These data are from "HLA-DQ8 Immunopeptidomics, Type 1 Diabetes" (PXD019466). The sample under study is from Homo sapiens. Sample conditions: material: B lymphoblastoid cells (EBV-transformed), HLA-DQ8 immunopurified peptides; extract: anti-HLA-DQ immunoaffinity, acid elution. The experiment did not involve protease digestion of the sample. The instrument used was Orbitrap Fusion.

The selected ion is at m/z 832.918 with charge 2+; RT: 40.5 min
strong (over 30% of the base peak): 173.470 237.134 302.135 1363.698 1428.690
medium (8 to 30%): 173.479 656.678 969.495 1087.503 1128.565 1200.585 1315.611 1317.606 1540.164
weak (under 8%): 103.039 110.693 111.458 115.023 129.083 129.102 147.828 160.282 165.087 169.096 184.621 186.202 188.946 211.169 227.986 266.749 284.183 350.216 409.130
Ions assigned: 169.096 is int(PA); 237.134 is b2; 302.135 is y3; 350.216 is b3; 1087.503 is y10; 1200.585 is y11; 1315.611 is y12; 1363.698 is b12; 1428.690 is y13
Likeliest peptide: VHIDIADRSQVEPAD - 0.90
Modifications: none
Molecular formula: C70H113N21O26
Intensity explained: 48%
Backbone bonds with an ion: 5 of 14
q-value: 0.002
Protein match: Phosphatidylinositol transfer protein beta isoform (PITPNB, P48739)
Order taken from the database: V1-H2, A6-E12, P13-D15